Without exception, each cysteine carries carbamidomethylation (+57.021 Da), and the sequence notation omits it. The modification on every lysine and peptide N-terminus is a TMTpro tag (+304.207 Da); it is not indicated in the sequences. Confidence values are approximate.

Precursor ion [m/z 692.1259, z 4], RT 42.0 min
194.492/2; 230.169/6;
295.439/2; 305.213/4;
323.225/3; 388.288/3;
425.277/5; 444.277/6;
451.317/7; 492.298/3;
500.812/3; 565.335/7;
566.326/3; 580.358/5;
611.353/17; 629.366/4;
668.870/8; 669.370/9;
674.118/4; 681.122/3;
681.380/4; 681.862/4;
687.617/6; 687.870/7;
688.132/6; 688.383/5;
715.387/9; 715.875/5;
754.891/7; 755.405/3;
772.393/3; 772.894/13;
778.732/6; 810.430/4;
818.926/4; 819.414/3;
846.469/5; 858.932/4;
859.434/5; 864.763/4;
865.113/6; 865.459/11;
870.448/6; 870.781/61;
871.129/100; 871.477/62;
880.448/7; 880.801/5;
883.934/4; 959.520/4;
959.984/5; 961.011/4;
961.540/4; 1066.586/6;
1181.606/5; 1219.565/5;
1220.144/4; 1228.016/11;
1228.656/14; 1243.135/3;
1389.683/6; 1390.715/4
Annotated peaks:
* 451.317 = y1
* 580.358 = y2
* 425.277 = y4²⁺
* 611.353 = y8²⁺
* 668.870 = y9²⁺
* 754.891 = y11²⁺
* 818.926 = y12²⁺
* 444.277 = b5²⁺
* 500.812 = b6²⁺
* 565.335 = b7²⁺
* 629.366 = b8²⁺
* 715.387 = b10²⁺
* 772.894 = b11²⁺
* 858.932 = b13²⁺
* 772.393 = b18³⁺
* 961.540 = y5-NH3
* 492.298 = b6-NH3²⁺
* 687.617 = p-H2O⁴⁺
* 687.870 = p-NH3⁴⁺
* 305.213 = cleaved tag
* 669.370 = y9²⁺ M+1
* 859.434 = b13²⁺ M+1
What it could be:
#1 RLQGQLEQGDDTAAERLEK - firm, 99%
Mods: only the fixed ones
Chemical formula: C104[13C]14H199N31[15N]4O40
Calculated mass: 2764.4965 Da
Mass error: -7.9 ppm
Backbone bonds with an ion: 10 of 18

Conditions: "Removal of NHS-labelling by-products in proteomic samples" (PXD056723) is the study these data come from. The study covers Homo sapiens and Bos taurus. Experimental condition: strain: Expi293; material: cell line tryptic peptides; treatment: Tris quench. Protease: trypsin. Fragmentation was carried out by HCD, with Orbitrap Ascend as the instrument.